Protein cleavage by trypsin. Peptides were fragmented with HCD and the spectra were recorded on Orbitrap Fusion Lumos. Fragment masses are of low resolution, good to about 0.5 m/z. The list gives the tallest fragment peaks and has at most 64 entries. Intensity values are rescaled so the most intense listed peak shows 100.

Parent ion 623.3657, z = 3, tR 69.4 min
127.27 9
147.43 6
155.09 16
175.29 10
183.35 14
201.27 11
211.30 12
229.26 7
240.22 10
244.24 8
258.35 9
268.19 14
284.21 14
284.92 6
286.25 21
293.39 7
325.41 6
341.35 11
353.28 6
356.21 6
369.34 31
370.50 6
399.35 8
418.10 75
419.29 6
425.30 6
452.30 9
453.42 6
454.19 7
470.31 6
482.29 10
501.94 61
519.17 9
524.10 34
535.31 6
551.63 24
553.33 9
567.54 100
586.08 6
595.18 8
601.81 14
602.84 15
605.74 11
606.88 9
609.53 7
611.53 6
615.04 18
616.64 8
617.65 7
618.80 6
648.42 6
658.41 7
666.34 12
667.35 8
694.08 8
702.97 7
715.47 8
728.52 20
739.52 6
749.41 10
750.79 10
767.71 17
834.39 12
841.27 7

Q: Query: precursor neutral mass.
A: Evaluating 3 × (m/z − 1.00728) gives 1867.075 Da.

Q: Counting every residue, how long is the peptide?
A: Length: 19 residues.

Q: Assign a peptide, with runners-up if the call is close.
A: APSLLALTPGLPGLPASHR
How sure: confident
Other possibilities: none

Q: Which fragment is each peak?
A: {"y5 or y17^3+": 567.54, "y8^2+": 418.10, "b4": 369.34, "y11^2+": 551.63, "b8": 767.71, "y12^2+": 601.81, "y5^2+": 284.21, "y8": 834.39, "b7": 666.34, "y15^2+": 750.79, "b5": 482.29, "b8-H2O": 749.41, "y1": 175.29, "b6": 553.33, "y4-H2O or b10-H2O^2+": 452.30, "y3": 399.35, "y14^2+": 694.08, "y13^2+": 658.41, "b7-H2O": 648.42, "b6-H2O": 535.31, "b4 13C": 370.50, "y4": 470.31}

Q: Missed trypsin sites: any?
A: Zero missed sites.

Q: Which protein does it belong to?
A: Ventral anterior homeobox 2 (Vax2, Q9WTP9, Mus musculus), residues 197 to 215.

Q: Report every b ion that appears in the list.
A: b4, b5, b6, b7 and b8.

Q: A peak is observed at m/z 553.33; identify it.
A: The peak at m/z 553.33 belongs to b6, i.e. the first 6 residues (APSLLA), charge 1+.